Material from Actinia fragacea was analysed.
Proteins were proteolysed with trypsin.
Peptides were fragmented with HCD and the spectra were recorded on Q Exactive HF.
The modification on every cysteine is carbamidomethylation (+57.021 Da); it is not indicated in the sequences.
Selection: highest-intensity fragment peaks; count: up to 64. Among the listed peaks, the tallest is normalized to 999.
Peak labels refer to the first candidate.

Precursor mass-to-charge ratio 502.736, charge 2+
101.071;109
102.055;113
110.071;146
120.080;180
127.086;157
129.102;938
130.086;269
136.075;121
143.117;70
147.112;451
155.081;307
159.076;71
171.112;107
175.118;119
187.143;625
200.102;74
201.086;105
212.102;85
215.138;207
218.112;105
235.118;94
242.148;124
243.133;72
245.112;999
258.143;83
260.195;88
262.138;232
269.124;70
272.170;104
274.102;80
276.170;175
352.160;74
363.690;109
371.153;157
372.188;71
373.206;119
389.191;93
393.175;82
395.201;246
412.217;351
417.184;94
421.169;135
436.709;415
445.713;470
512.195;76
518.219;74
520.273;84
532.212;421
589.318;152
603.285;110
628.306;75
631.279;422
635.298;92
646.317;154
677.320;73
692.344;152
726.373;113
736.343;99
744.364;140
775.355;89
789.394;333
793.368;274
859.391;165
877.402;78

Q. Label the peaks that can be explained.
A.
- E immonium, 102.055
- F immonium, 120.080
- b3, 212.102
- y2, 245.112
- b4, 269.124
- internal GTD, 274.102
- b5-H2O, 352.160
- internal PGTD, 371.153
- y3, 373.206
- internal GTDF, 421.169
- y8-H2O^2+, 436.709
- y8^2+, 445.713
- internal PGTDF, 518.219
- y4, 520.273
- y5, 635.298
- internal PGTDFK, 646.317
- y6, 736.343
- y7-H2O, 775.355
- y7, 793.368

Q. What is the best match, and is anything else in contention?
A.
* GGPGTDFKPE - near certain, 99%